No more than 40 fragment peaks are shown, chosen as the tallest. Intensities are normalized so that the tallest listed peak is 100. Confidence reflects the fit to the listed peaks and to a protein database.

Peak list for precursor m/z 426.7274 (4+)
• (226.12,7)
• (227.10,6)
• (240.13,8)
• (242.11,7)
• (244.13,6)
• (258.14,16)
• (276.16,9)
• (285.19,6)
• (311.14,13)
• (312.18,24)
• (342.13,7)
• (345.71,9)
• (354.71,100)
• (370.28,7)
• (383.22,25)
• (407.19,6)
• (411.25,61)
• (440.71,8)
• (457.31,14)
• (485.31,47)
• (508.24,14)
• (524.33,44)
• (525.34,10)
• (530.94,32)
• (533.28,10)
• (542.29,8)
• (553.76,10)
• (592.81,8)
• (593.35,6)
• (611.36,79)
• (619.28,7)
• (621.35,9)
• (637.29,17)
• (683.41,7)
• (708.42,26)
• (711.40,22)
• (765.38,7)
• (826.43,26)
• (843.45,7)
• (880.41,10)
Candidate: LGGK[Trimethyl]LSPEDKETMEK
Confidence: leaning
Next best: nothing close
Annotation: y2-18 = 258.14, y2 = 276.16, y3 = 407.19, y7(2+) = 440.71, y4 = 508.24, y14(3+) = 530.94, y9(2+) = 553.76, y5-18 = 619.28, y5 = 637.29, y6 = 765.38, y7 = 880.41

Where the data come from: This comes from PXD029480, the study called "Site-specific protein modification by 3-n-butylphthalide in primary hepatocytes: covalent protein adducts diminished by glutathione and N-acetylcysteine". The sample was obtained from Rattus norvegicus. Enzymatic digestion was performed using trypsin. Instrument | Q Exactive HF-X.